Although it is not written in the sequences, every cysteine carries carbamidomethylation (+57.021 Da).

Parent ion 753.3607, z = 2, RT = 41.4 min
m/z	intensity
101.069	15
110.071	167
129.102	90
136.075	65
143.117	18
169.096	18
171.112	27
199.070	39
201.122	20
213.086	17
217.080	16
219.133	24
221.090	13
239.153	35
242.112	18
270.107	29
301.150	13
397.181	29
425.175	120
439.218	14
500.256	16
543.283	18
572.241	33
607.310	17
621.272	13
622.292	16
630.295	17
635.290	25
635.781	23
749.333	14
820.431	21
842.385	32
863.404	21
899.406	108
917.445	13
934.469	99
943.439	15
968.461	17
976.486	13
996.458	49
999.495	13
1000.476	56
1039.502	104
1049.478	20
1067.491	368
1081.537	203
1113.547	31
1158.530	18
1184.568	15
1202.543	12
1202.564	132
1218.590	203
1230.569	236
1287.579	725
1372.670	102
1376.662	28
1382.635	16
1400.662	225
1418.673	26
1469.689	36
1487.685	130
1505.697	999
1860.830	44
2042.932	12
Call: [+42.0106]-SSAHFNRGPAYGLS
ID confidence: 0.99
Could also be: -
Formula: C66H96N20O21
Monoisotopic mass: 1504.7059 Da
Matched intensity: 78%
Organism: Mus musculus
Observed mass: 1504.707 Da
Order not fixed by the main ion series: Y11-G12
What each peak is: y2 219.13, y4 439.22, y6 607.31, y8 820.43, y9 934.47, y10 1081.54, y11 1218.59, y13 1376.66, b2 217.08, b4 425.18, b5 572.24, b7 842.39, b8 899.41, b9 996.46, b10 1067.49, b12 1287.58, b13 1400.66, y2-H2O 201.12, y9-NH3 917.45, b2-H2O 199.07, b3-H2O 270.11, b10-H2O 1049.48, b12-H2O^2 635.29, b12-NH3^2 635.78, a4 397.18, a9 968.46, a10 1039.50, a13 1372.67, prec 1505.70, internal GL-CO 143.12, internal PA 169.10, internal GL 171.11, internal YG 221.09, immonium H 110.07, immonium Y 136.08

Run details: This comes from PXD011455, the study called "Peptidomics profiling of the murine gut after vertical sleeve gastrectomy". Source species: Mus musculus. Conditions of this sample: extract: 80% acetonitrile supernatant, HLB solid phase extraction, reduced and alkylated peptides. The peptides were not produced by a protease digestion step. The mass spectrometer used for acquisition was Q Exactive.